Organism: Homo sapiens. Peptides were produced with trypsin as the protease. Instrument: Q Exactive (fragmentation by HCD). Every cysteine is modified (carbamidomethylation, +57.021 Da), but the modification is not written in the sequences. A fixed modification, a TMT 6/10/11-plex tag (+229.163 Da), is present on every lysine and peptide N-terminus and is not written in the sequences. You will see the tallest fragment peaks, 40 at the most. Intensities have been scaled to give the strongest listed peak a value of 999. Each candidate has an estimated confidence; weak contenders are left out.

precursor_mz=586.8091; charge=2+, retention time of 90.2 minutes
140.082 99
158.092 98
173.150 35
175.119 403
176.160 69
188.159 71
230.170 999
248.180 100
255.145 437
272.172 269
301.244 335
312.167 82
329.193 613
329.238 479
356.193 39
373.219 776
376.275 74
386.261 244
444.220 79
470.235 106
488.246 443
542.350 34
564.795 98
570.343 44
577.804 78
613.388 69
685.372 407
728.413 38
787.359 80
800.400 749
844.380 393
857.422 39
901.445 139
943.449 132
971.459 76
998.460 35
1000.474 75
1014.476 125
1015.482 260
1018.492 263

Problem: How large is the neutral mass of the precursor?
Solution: Applying (m/z − 1.00728) × 2 yields 1171.604 Da.

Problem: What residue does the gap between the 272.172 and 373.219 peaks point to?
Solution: For a gap of 101.047, the match is threonine (T), with residue mass 101.048.

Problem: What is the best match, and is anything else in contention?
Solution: VGPSDDTPR
ID confidence: 0.99

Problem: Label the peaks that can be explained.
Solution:
158.092 y1-NH3
175.119 y1
230.170 tag ion
255.145 y2-NH3
272.172 y2
301.244 a1
329.238 b1
356.193 y3-NH3
373.219 y3
386.261 b2
470.235 y4-H2O
488.246 y4
542.350 a4
570.343 b4
577.804 prec-H2O^2
685.372 b5
787.359 y7
800.400 b6
844.380 y8
901.445 b7

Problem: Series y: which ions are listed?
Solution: y1, y2, y3, y4, y7 and y8.